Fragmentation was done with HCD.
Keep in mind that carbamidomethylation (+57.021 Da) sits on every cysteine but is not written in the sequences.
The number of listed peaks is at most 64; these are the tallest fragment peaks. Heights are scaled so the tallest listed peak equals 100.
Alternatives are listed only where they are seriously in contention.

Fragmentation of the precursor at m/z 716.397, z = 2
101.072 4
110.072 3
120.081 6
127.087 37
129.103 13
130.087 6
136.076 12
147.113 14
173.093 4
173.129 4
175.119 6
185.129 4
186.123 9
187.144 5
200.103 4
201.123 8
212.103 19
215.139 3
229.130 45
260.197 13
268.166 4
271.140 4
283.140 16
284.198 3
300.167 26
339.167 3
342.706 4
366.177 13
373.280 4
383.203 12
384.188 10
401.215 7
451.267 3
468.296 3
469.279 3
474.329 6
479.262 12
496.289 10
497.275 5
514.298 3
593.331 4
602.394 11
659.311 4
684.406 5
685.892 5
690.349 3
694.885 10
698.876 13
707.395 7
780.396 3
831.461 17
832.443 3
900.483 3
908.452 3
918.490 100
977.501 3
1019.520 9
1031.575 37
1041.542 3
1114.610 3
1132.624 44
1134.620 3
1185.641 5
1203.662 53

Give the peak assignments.
y1 at 147.113; y2 at 260.197; y3 at 373.280; y4 at 474.329; y8 at 831.461; y9 at 918.490; y10 at 1031.575; y11 at 1132.624; y12 at 1203.662; b2 at 229.130; b3 at 300.167; b4 at 401.215; b5 at 514.298; y1-H2O at 129.103; y1-NH3 at 130.087; y9-H2O at 900.483; y11-H2O at 1114.610; y12-H2O at 1185.641; y12-H2O++ at 593.331; b2-NH3 at 212.103; b3-NH3 at 283.140; b4-H2O at 383.203; b4-NH3 at 384.188; b5-H2O at 496.289; b5-NH3 at 497.275; precursor-H2O++ at 707.395; internal AT at 173.093; internal IS-CO at 173.129; internal TI-CO at 187.144; internal IS at 201.123; internal TI at 215.139

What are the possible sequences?
[Carbamyl]-GKATISNDGATILK (near certain)

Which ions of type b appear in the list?
b2, b3, b4 and b5.

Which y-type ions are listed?
y1, y2, y3, y4, y8, y9, y10, y11 and y12.